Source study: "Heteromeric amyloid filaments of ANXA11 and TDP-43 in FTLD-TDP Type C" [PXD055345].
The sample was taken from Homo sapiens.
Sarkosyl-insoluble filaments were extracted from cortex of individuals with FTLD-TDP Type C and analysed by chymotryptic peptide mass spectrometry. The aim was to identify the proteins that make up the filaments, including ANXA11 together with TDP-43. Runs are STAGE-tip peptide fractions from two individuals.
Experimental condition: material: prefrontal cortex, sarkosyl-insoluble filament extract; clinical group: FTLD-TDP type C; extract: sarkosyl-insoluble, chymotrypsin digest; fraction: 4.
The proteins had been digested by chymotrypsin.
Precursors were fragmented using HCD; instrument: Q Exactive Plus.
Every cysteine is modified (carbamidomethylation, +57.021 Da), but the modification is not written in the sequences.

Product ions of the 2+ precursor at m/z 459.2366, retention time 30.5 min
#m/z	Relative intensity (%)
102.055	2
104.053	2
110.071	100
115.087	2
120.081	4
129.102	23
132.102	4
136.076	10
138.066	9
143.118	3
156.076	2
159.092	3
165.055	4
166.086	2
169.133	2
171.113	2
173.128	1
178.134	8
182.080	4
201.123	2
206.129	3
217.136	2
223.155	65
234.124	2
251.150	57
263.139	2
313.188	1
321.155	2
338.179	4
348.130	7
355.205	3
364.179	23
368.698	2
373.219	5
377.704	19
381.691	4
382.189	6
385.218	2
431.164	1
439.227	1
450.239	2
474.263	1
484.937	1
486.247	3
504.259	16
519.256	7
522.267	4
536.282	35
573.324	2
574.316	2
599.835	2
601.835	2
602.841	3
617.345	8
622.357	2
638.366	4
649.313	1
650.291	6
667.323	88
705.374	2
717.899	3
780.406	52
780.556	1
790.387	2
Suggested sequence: HLMPTRY
Certainty: 0.99
Modifications: none; Monoisotopic mass: 916.4589 Da; Mass error: -0.3 ppm; Intensity explained: 73%; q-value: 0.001; Source protein: Large ribosomal subunit protein eL27 (RPL27, P61353); Species: Homo sapiens; Order not shown by the fragments: none
Annotation: 104.053 immonium M, 110.071 immonium H, 136.076 immonium Y, 182.080 y1, 223.155 a2, 251.150 b2, 321.155 y2-NH3, 338.179 y2, 355.205 int PTR, 364.179 b3-H2O, 368.698 b6++, 382.189 b3, 439.227 y3, 486.247 int MPTR, 519.256 y4-NH3, 536.282 y4, 649.313 y5-H2O, 650.291 y5-NH3, 667.323 y5, 780.406 y6